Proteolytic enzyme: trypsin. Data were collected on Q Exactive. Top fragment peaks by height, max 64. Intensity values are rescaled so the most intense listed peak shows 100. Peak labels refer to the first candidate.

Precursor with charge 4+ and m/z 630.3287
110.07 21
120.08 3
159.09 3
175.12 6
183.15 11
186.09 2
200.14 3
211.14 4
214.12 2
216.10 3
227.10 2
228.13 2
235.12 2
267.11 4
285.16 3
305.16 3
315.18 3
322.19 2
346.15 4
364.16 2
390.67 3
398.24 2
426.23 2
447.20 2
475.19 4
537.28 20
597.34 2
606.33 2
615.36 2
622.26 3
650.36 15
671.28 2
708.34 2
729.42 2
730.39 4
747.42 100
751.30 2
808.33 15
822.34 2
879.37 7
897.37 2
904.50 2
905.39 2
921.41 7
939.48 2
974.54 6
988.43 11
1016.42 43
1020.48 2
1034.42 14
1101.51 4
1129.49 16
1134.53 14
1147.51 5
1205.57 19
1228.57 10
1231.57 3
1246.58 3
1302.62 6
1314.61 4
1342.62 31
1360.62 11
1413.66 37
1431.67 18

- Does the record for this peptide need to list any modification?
  Negative.

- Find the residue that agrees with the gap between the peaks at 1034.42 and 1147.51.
  The gap amounts to 113.09; the matching residue is leucine or isoleucine (L/I) at residue mass 113.08.

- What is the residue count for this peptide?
  It has 22 residues.

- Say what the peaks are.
  175.12 y1 | 322.19 y2 | 537.28 y4 | 650.36 y5 | 747.42 y6 | 974.54 y8 | 227.10 b2 | 364.16 b3 | 897.37 b8 | 1034.42 b9 | 1147.51 b10 | 1246.58 b11 | 1360.62 b12 | 1431.67 b13 | 305.16 y2-17 | 730.39 y6-17 | 346.15 b3-18 | 475.19 b4-18 | 622.26 b5-18 | 751.30 b6-18 | 822.34 b7-18 | 879.37 b8-18 | 1016.42 b9-18 | 1129.49 b10-18 | 1228.57 b11-18 | 1342.62 b12-18 | 1413.66 b13-18 | 183.15 internal-IP-28 | 186.09 internal-NA | 200.14 internal-IN-28 | 211.14 internal-IP | 214.12 internal-VN | 216.10 internal-SQ | 228.13 internal-IN | 235.12 internal-PH | 267.11 internal-HE | 285.16 internal-VNA | 398.24 internal-IVNA | 426.23 internal-PLSQ | 110.07 imm. H | 120.08 imm. F

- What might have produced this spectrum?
  EPHEFEAGHIVNAINIPLSQFR - 0.99

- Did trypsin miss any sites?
  None present.

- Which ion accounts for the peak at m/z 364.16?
  The peak at m/z 364.16 comes from b3, that is, the first 3 residues (EPH), charge 1+.

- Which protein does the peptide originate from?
  Coenzyme A disulfide reductase (TPE_2679, S6A585, Treponema pedis), residues 474 to 495.